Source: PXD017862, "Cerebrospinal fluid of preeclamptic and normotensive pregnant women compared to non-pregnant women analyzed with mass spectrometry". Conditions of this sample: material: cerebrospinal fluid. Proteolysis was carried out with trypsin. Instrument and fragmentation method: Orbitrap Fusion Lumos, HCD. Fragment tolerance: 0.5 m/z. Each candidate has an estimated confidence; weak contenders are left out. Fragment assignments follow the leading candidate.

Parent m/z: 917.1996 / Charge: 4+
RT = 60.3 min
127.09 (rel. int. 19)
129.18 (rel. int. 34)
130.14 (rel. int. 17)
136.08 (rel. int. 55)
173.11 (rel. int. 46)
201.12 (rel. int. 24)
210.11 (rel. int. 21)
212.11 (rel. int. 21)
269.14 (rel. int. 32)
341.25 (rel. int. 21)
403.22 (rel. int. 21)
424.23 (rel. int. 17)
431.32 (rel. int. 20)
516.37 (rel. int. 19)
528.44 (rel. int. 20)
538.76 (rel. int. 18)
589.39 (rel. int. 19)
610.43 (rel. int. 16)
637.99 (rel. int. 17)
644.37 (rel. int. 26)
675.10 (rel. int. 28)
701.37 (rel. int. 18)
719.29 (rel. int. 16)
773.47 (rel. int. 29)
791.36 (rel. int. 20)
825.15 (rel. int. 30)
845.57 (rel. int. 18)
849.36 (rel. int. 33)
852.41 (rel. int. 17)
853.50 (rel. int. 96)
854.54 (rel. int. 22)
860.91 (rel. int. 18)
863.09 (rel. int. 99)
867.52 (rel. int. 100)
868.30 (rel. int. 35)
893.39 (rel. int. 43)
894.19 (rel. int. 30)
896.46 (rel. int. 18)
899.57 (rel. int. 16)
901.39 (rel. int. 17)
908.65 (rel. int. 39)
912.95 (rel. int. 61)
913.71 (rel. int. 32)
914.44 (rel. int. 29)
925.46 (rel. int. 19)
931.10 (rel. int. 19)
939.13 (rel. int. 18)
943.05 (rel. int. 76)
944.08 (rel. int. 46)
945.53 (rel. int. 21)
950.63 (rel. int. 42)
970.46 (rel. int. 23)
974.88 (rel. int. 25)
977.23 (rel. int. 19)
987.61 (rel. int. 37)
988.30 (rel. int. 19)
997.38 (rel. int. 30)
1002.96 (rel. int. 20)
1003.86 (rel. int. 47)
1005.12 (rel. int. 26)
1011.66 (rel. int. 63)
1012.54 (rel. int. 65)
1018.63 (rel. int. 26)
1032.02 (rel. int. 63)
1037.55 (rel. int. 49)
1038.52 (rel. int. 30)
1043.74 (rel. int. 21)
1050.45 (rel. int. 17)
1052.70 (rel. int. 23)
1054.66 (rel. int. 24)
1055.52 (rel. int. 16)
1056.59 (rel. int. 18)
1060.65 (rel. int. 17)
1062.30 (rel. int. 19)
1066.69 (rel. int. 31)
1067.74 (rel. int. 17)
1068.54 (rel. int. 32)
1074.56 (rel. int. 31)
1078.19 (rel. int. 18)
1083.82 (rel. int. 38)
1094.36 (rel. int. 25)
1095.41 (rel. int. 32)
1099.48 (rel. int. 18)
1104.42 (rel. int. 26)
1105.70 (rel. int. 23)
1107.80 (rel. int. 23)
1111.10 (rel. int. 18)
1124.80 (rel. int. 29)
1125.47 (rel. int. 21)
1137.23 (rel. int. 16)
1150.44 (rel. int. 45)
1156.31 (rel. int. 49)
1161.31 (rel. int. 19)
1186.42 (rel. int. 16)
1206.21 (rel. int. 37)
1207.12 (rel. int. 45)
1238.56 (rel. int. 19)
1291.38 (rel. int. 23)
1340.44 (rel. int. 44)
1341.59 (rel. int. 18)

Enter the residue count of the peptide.
Residues: 35.

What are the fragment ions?
403.22 (y4) | 516.37 (y5) | 644.37 (y6) | 773.47 (y7) | 987.61 (y9) | 1074.56 (y10) | 943.05 (y17^2+) | 1011.66 (y18^2+) | 1124.80 (y20^2+) | 1206.21 (y21^2+) | 1291.38 (y23^2+) | 950.63 (y26^3+) | 1037.55 (y29^3+) | 1066.69 (y30^3+) | 1137.23 (y32^3+) | 201.12 (b2) | 988.30 (b11) | 1150.44 (b33^3+) | 129.18 (y1-H2O) | 1056.59 (y10-H2O) | 1125.47 (b13-NH3) | 1238.56 (b14-NH3) | 173.11 (a2) | 914.44 (b10-NH3 or y16^2+) | 970.46 (b11-H2O or y9-NH3) | 1340.44 (b26^2+ or y12) | 912.95 (prec-H2O^4+) | 136.08 (Y immonium)

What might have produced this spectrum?
SLGPNSCSANGPGLYLIHGPNLYCYSDVEKLNAAK
How sure: 0.99

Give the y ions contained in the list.
y4, y5, y6, y7, y9, y10, y17, y18, y20, y21, y23, y26, y29, y30 and y32.